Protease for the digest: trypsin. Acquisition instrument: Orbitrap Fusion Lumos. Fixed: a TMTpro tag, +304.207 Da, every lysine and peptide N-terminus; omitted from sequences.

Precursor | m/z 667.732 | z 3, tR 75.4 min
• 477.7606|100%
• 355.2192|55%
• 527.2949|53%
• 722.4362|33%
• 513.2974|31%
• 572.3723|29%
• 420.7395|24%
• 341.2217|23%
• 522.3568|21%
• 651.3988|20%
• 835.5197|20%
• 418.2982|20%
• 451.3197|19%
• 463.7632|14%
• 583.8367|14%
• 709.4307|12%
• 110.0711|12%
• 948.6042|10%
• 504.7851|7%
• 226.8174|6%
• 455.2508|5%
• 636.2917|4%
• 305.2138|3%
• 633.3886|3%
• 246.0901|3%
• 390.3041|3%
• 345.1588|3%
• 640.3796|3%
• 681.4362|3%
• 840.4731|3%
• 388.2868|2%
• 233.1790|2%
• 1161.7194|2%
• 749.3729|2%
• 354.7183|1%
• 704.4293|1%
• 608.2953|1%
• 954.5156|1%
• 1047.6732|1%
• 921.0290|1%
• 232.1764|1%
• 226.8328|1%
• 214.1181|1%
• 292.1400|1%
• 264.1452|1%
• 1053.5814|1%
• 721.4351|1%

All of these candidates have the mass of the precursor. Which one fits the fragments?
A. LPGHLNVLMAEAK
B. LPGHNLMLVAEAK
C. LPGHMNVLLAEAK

The answer is C. Matched b and y ions by option: 9 for A, 9 for B and 20 for C.

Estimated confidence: 0.99
Assignments: 477.7606: b(6)^2, 355.2192: b(4)^2, 527.2949: b(7)^2, 722.4362: y(4), 572.3723: b(3), 420.7395: b(5)^2, 522.3568: y(2), 651.3988: y(3), 835.5197: y(5), 418.2982: b(1), 451.3197: y(1), 583.8367: b(8)^2, 709.4307: b(4), 110.0711: imm(H), 948.6042: y(6), 636.2917: PGHMNV internal, 305.2138: tag ion, 633.3886: y(3)-18, 246.0901: MN internal, 390.3041: a(1), 345.1588: MNV internal, 640.3796: b(9)^2, 681.4362: a(4), 840.4731: b(5), 1161.7194: y(8), 704.4293: y(4)-18, 954.5156: b(6), 1047.6732: y(7), 214.1181: NV internal, 292.1400: PGH internal, 1053.5814: b(7)